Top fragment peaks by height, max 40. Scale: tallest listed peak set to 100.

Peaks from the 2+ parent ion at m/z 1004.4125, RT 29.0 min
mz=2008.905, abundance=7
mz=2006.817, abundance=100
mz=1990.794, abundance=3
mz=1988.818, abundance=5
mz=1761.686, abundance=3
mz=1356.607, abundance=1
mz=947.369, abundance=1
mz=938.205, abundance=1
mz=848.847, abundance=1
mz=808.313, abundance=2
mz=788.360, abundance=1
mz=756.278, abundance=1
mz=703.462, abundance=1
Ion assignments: 1761.686 y13 | 788.360 b6
Peptide: FVFHQEQVY[+79.9663]C[+57.0215]PDC[+57.0215]AK
Reliability: weak, 60%
Alternatives: none of these (weak, 40%)
Observed mass: 2006.810 Da

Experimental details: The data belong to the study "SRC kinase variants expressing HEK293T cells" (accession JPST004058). The sample originates from Homo sapiens. Lysate digested with EasyPep Mini kit; phosphopeptides enriched with High-Select TiO2 kit; LC-MS/MS. The sample: strain: HEK293T; material: cell lysate; extract: TiO2 phosphopeptide enrichment. The digestion used trypsin.